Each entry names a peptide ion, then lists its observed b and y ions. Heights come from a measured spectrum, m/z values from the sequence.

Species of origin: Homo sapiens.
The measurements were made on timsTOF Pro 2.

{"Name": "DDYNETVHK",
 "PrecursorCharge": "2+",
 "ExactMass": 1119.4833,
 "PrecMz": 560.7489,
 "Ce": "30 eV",
 "moz": [231.061,383.240,613.330,727.373,890.437],
 "relInt": [999,709,919,354,322],
 "ann": ["b2","y3","y5","y6","y7"]}

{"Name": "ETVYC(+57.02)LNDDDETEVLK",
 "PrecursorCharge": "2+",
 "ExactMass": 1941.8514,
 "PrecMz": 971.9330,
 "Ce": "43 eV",
 "moz": [231.098,260.197,330.166,359.265,488.308,493.229,589.356,653.260,718.398,766.344,833.425,880.387,948.452,995.414,1063.479,1110.441,1177.522,1225.468,1290.606,1450.637,1613.700],
 "relInt": [152,291,587,632,461,999,300,596,291,479,157,184,197,116,345,166,614,45,430,282,107],
 "ann": ["b2","y2","b3","y3","y4","b4","y5","b5","y6","b6","y7","b7","y8","b8","y9","b9","y10","b10","y11","y12","y13"]}

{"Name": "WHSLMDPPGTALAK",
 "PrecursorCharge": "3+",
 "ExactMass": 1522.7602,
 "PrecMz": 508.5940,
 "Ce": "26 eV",
 "moz": [329.200,377.727,385.668,411.178,524.262,560.340,657.393,754.446,770.329],
 "relInt": [904,365,999,396,919,729,380,365,412],
 "ann": ["y7(2+)","y8(2+)","b6(2+)","b3","b4","y6","y7","y8","b6"]}

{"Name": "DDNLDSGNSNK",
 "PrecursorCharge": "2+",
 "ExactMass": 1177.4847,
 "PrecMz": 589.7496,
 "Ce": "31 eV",
 "moz": [231.061,261.156,345.104,348.188,519.252,573.215,606.284,717.269,721.311,834.395,918.344,1032.386],
 "relInt": [322,493,315,460,611,256,946,66,999,145,66,131],
 "ann": ["b2","y2","b3","y3","y5","b5","y6","b7","y7","y8","b9","b10"]}

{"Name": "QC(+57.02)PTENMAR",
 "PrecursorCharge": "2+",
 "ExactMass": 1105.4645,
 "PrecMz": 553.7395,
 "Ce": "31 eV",
 "moz": [246.156,289.096,377.197,491.239,620.282,721.330,818.383,932.360,978.413],
 "relInt": [373,221,51,212,152,327,999,341,110],
 "ann": ["y2","b2","y3","y4","y5","y6","y7","b8","y8"]}

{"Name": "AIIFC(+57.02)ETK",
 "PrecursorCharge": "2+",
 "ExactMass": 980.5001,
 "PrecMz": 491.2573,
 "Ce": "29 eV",
 "moz": [248.160,377.203,537.234,684.302,797.386,910.470],
 "relInt": [168,242,521,999,348,124],
 "ann": ["y2","y3","y4","y5","y6","y7"]}

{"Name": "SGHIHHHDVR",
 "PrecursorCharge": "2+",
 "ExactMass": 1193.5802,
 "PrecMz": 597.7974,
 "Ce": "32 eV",
 "moz": [274.187,282.120,389.214,395.204,526.273,532.263,663.332,669.322,800.391,913.475,921.407],
 "relInt": [999,840,522,954,568,976,908,590,522,999,295],
 "ann": ["y2","b3","y3","b4","y4","b5","y5","b6","y6","y7","b8"]}

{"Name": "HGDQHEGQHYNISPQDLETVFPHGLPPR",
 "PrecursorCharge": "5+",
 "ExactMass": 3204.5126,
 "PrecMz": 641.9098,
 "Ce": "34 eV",
 "moz": [272.172,288.120,310.115,338.698,352.641,369.224,381.152,387.224,438.173,445.181,460.759,510.293,513.710,539.330,560.817,575.232,595.242,652.264,676.389,681.880,704.275,708.806,739.394,752.322,761.296,773.442,889.355,920.510,922.391,1120.626],
 "relInt": [220,495,220,596,623,843,275,788,614,486,586,220,321,614,330,211,137,999,211,578,348,257,431,871,101,623,119,779,367,211],
 "ann": ["y2","b5(2+)","b3","y6(2+)","b6(2+)","y3","b7(2+)","y7(2+)","b4","b8(2+)","y8(2+)","y9(2+)","b9(2+)","y5","y10(2+)","b5","b10(2+)","b11(2+)","y6","y12(2+)","b6","b12(2+)","y13(2+)","b13(2+)","b7","y7","b8","y8","b16(2+)","y10"]}

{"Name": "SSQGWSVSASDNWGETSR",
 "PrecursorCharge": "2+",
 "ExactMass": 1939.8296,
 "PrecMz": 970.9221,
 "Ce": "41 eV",
 "moz": [262.151,303.130,360.151,363.199,492.241,546.231,549.263,633.263,732.331,735.342,819.363,849.385,890.400,964.412,1051.444,1122.481,1209.513,1395.614,1449.603],
 "relInt": [125,579,159,522,749,579,693,999,318,465,749,125,114,125,261,420,136,125,307],
 "ann": ["y2","b3","b4","y3","y4","b5","y5","b6","b7","y6","b8","y7","b9","y8","y9","y10","y11","y13","b14"]}

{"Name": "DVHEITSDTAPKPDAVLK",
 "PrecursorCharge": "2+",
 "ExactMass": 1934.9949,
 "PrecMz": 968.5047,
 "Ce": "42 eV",
 "moz": [359.265,481.204,594.288,782.368,938.567],
 "relInt": [999,856,809,262,856],
 "ann": ["y3","b4","b5","b7","y9"]}

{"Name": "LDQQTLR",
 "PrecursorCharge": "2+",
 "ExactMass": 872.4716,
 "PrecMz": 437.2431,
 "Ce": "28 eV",
 "moz": [229.118,288.203,357.177,389.251,485.235,517.309,586.283,645.368,760.395],
 "relInt": [131,179,238,306,252,577,184,490,999],
 "ann": ["b2","y2","b3","y3","b4","y4","b5","y5","y6"]}